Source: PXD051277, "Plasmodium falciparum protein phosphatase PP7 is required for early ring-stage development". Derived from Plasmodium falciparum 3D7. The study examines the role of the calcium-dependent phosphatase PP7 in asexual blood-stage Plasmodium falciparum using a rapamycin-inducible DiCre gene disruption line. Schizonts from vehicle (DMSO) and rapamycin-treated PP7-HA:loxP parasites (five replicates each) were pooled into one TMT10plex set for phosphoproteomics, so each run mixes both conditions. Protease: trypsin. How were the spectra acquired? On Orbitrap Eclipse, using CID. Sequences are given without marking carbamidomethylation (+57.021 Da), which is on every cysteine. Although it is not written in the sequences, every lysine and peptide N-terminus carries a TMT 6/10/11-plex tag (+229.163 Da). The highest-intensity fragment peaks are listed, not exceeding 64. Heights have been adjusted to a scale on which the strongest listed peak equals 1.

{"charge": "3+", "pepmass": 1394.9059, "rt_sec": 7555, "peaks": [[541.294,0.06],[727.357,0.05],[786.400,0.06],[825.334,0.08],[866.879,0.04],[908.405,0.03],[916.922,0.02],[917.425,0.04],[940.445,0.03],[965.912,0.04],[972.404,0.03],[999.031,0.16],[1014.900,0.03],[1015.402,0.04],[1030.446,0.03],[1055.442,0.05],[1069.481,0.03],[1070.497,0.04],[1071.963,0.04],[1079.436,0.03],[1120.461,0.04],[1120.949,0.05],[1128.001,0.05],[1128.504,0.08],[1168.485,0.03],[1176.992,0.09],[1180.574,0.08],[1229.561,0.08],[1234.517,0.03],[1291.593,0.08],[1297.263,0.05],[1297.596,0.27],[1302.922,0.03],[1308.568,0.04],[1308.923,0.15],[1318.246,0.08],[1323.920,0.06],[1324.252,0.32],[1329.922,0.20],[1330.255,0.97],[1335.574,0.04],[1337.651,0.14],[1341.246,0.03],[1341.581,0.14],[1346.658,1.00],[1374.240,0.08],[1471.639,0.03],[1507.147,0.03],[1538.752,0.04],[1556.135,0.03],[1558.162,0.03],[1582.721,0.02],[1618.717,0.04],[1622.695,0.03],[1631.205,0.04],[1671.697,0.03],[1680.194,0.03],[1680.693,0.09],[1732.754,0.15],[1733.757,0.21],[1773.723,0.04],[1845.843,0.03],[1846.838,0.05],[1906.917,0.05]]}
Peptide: NNT[+79.9663]ADFT[+79.9663]PQRYDTDQT[+79.9663]INFECIEEM[+15.9949]CQK [85%] or another sequence or form [15%]
Modified residues: phosphorylation on T3, phosphorylation on T7, phosphorylation on T16 and oxidation on M25 | Formula: C160[13C]8H261N42[15N]2O68P3S3 | Mass error: +1.4 ppm | Cleavages seen: 9 of 27 | Source protein: Sodium/hydrogen exchanger (PF3D7_1303500, Q8IET0) | Organism: Plasmodium falciparum | Observed mass: 4181.696 Da | Residues the ladder does not order: N1-D5, T7-D14, Q15-T16, E20-I22, E24-K28
Fragment annotation: 541.29 (b(3)-H3PO4); 727.36 (b(5)-H3PO4); 825.33 (b(5)); 866.88 (y(11)++); 908.41 (b(13)-H3PO4++); 940.45 (y(5)); 965.91 (b(14)-H3PO4++); 972.40 (b(6)); 1014.90 (b(14)++); 1015.40 (b(14)++ M+1); 1055.44 (b(7)-H3PO4); 1069.48 (y(6)); 1120.46 (b(16)-H3PO4++); 1176.99 (b(17)-H3PO4++); 1234.52 (y(17)-H2O++); 1471.64 (y(9)); 1507.15 (y(21)-NH3++); 1618.72 (y(10)); 1732.75 (y(11)); 1733.76 (y(11) M+1); 1845.84 (y(12)); 1846.84 (y(12) M+1)